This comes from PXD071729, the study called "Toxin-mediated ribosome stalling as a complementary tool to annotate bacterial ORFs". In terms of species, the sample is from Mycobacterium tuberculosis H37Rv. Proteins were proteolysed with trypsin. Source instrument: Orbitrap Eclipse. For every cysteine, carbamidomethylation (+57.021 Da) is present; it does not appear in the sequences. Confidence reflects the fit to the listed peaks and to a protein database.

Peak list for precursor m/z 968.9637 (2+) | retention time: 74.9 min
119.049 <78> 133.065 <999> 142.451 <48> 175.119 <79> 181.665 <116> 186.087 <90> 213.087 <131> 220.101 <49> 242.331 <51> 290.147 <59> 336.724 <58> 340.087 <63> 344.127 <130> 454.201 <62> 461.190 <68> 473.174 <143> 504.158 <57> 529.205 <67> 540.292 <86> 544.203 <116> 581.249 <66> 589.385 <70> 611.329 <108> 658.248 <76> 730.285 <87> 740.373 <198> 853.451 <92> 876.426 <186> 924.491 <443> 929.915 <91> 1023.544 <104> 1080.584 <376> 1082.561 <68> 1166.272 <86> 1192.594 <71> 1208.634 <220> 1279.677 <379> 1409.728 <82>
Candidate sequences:
1) ANPDMEAQGVAIEAHLDR (99%)
Formula: C80H129N25O29S; Calculated mass: 1935.9109 Da; Precursor mass error: +1.0 ppm; Explained intensity: 55%; Bond coverage: 13 of 17; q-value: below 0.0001; Protein: Translation initiation factor IF-2 (infB, P9WKK1); Organism: Mycobacterium tuberculosis
Matched peaks: 175.12 (y1), 186.09 (b2), 213.09 (int(PD)), 290.15 (y2), 344.13 (int(PDM)), 473.17 (int(PDME)), 529.21 (b5), 540.29 (y4), 611.33 (y5), 658.25 (b6), 740.37 (y6), 853.45 (y7), 876.43 (y16(2+)), 924.49 (y8), 1023.54 (y9), 1080.58 (y10), 1208.63 (y11), 1279.68 (y12)